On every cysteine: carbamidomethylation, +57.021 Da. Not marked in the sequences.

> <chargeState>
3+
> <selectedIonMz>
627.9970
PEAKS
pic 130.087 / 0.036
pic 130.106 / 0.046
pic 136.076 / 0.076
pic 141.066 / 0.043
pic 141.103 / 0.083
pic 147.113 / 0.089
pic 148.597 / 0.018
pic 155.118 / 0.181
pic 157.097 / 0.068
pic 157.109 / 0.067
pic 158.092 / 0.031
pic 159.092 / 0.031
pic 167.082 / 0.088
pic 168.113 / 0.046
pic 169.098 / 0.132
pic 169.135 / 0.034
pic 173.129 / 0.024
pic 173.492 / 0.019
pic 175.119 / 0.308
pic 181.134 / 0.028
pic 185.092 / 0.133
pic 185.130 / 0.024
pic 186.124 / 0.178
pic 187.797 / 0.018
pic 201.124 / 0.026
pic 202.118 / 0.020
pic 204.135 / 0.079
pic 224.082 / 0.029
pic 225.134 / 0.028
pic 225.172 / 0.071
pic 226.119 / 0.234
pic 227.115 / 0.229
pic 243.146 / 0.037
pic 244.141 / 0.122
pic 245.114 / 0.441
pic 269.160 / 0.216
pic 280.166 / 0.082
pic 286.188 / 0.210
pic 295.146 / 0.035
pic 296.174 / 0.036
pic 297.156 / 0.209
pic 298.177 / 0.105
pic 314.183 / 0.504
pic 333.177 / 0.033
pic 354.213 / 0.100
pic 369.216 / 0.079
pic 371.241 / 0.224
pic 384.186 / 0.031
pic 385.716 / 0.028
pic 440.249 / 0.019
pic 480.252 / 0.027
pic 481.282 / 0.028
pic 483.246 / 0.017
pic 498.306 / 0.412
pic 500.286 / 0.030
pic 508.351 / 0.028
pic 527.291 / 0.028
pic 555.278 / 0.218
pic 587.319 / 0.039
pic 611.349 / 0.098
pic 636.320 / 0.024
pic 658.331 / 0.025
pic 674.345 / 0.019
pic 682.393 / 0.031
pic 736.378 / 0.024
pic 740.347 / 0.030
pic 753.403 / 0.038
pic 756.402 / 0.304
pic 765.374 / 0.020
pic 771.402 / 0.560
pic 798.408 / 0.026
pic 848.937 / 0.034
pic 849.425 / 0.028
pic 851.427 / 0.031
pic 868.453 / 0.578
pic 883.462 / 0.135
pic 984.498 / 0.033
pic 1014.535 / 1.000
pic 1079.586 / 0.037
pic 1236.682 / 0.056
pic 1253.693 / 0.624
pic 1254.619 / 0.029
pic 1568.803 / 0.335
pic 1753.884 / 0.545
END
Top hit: KGGAPSLAADSRPSSVRPE
Match probability: 99%
Runners-up: none in contention
Elemental formula: C78H132N26O28; Calculated mass: 1880.9704 Da; Mass error: -0.7 ppm; Bonds covered: 13 of 18; From protein: AAA+ ATPase domain-containing protein (SMACR_01825, A0A8S9A5U2); Position in protein: 376-394; Species: Sordaria macrospora; Cleavage: one end was not made by the enzyme; Residues the ladder does not order: S6-L7, A9-D10, S11-R12, V16-R17, P18-E19
Explained peaks: 1014.54: y9, 868.45: b10, 771.40: y7, 1753.88: y18, 314.18: b4, 245.11: y2, 1568.80: y15, 226.12: b3-NH3, 555.28: int. PSLAAD, 286.19: a4, 297.16: b4-NH3, 186.12: b2, 185.09: int. PS, 169.10: b2-NH3, 244.14: int. SR, 298.18: int. PSL, 611.35: b7, 167.08: int. PS-H2O, 280.17: int. PSL-H2O, 369.22: int. APSL, 157.10: int. PS-CO, 168.11: b2-H2O, 587.32: y5, 243.15: b3, 296.17: b4-H2O, 848.94: y17++, 682.39: b8, 851.43: b10-NH3, 384.19: y3-NH3, 500.29: y4, 1254.62: y12-NH3, 527.29: int. PSSVR, 225.13: b3-H2O, 480.25: b6-H2O, 201.12: int. SL, 173.13: int. SL-CO, 185.13: int. LA, 636.32: y12++, 736.38: y14++, 674.35: y6, 440.25: int. PSLAA

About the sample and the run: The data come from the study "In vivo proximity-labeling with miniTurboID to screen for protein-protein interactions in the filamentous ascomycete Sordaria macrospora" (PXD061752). The sample material stems from Sordaria macrospora. Proximity labeling (BioID) with a smaller miniTurboID biotin ligase was tested in the filamentous fungus Sordaria macrospora, using the STRIPAK interactor SCI1 as bait. Strains expressing SCI1-TurboID, SCI1-miniTurboID (complementing a sci1 deletion) or free TurboID (control) were grown in three biological replicates, and biotinylated proteins were enriched and identified by label-free LC-MS. Recorded for this sample: material: mycelium, biotin affinity-enriched proteins; medium: Biomalt maize medium. Digested with trypsin. The experiment used Q Exactive HF as its mass spectrometer. Fragments with a clear isotope pattern were recalculated as singly charged ions.